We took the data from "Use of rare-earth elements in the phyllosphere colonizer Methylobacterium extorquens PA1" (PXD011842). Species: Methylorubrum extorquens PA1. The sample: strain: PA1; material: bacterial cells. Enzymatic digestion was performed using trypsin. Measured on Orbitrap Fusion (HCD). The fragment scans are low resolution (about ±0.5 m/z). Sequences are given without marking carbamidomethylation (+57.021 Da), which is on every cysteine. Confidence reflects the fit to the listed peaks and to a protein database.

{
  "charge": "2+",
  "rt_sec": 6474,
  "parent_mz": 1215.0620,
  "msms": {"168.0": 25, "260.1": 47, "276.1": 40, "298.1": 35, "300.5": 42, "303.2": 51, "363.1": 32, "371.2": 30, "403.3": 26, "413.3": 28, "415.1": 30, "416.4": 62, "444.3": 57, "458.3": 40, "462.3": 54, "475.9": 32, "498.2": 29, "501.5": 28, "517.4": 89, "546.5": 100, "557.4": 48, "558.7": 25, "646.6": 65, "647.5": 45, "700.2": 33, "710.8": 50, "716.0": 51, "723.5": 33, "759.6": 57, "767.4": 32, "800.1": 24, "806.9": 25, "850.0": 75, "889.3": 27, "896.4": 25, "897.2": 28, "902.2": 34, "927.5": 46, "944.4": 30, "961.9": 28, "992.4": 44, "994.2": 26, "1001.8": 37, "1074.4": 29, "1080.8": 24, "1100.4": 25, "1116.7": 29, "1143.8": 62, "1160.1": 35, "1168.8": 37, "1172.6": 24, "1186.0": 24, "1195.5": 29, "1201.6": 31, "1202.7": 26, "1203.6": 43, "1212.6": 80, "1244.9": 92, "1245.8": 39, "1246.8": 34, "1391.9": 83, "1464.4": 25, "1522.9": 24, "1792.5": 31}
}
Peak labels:
mz,ion
303.2,y2
416.4,y3
517.4,y4
646.6,y5
759.6,y6
1001.8,y8
1116.7,y9
1244.9,y11
1391.9,y12
1522.9,y13
260.1,b2
462.3,b4
444.3,b4-H2O
557.4,b5-H2O
889.3,b8-H2O
1245.8,y11 13C
Leading candidate: VCDSITCAMFGADELLETLQR
Certainty: firm, 99%
Monoisotopic mass: 2428.1073 Da | Share of listed intensity explained: 33% | Bond coverage: 12 of 20 | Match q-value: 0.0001 | Precursor neutral mass: 2428.109 Da | Order taken from the database: V1-C2, D3-S4, I5-A8, G11-A12, E14-L15, Q20-R21